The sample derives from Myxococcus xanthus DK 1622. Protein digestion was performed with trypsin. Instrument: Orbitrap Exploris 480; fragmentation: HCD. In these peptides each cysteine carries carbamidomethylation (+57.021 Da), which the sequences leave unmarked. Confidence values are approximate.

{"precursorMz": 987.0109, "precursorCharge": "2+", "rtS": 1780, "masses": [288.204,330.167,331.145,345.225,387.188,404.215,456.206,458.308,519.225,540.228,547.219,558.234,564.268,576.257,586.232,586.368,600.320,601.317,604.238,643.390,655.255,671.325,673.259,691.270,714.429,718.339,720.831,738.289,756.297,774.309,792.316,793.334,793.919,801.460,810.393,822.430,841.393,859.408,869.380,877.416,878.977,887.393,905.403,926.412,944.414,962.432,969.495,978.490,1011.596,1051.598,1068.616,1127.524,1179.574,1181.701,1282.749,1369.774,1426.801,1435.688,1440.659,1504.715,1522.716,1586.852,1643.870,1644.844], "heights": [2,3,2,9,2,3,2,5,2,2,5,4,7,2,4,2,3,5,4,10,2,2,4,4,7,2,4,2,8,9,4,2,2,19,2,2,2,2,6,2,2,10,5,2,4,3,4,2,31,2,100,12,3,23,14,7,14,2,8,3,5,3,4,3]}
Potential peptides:
1. TDLGCGSTIGPISAGQLGIR (high)
PTMs: only the fixed ones; Formula: C82H141N25O29S; Precursor mass error: +1.3 ppm; Cleavages seen: 16 of 19; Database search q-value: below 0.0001; Protein match: M18 family aminopeptidase (MXAN_2382, Q1D9S1); Species: Myxococcus xanthus; Residues whose order the peaks leave open: T1-D2, P11-I12, I19-R20
Peak labels: y2 288.204; y3 345.225; y4 458.308; y5 586.368; y6 643.390; y7 714.429; y8 801.460; y10 1011.596; y11 1068.616; y12 1181.701; y13 1282.749; y14 1369.774; y15 1426.801; y16^2 793.919; y17^2 822.430; y18^2 878.977; b3 330.167; b4 387.188; b5 547.219; b6 604.238; b7 691.270; b8 792.316; b9 905.403; b10 962.432; y11-NH3 1051.598; b6-H2O 586.232; b7-H2O 673.259; b8-H2O 774.309; b9-H2O 887.393; b10-H2O 944.414; a5 519.225; precursor-NH3^2 978.490; int(LGC) 331.145